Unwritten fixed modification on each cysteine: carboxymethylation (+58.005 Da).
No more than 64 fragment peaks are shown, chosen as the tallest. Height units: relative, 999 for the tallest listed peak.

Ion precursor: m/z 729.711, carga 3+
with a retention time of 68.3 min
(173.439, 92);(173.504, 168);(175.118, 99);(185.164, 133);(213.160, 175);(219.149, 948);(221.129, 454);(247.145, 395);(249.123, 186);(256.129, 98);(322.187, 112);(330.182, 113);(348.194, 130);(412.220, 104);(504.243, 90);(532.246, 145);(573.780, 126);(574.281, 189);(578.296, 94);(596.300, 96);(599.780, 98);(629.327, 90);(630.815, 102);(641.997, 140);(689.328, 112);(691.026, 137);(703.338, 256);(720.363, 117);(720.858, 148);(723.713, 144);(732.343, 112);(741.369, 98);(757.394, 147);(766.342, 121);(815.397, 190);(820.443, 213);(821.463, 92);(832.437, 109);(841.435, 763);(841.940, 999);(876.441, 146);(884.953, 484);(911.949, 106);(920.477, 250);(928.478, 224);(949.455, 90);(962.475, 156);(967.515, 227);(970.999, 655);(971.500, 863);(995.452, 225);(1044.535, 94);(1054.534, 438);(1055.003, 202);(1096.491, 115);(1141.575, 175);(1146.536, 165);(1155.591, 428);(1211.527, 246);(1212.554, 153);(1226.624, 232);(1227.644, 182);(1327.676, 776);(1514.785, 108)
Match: VFTASPASVTATSFSEDTLKK
Match probability: 99%
Alternative assignments: -
Modifications: none; Theoretical neutral mass: 2186.1107 Da; Bonds covered: 12 of 20; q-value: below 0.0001
What each peak is: 219.149 -> a2, 221.129 -> int(FT-CO), 247.145 -> b2, 249.123 -> int(FT), 256.129 -> int(ASP), 330.182 -> b3-H2O, 348.194 -> b3, 578.296 -> y10^2, 723.713 -> prec-H2O^3, 757.394 -> y14^2, 820.443 -> y7, 832.437 -> y16-H2O^2, 841.435 -> y16^2, 841.940 -> y16^2 13C, 876.441 -> y17-NH3^2, 884.953 -> y17^2, 911.949 -> y18-NH3^2, 920.477 -> y18^2, 962.475 -> y19-NH3^2, 967.515 -> y8, 970.999 -> y19^2, 971.500 -> y19^2 13C, 1044.535 -> y20^2, 1054.534 -> y9, 1155.591 -> y10, 1226.624 -> y11, 1327.676 -> y12

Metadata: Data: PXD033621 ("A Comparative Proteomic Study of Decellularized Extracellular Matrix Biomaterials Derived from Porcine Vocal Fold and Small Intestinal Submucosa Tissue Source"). Sample from Sus scrofa. Conditions of this sample: material: vocal fold; treatment: decellularized. Enzymatic digestion was performed using trypsin. Which instrument? Orbitrap Fusion.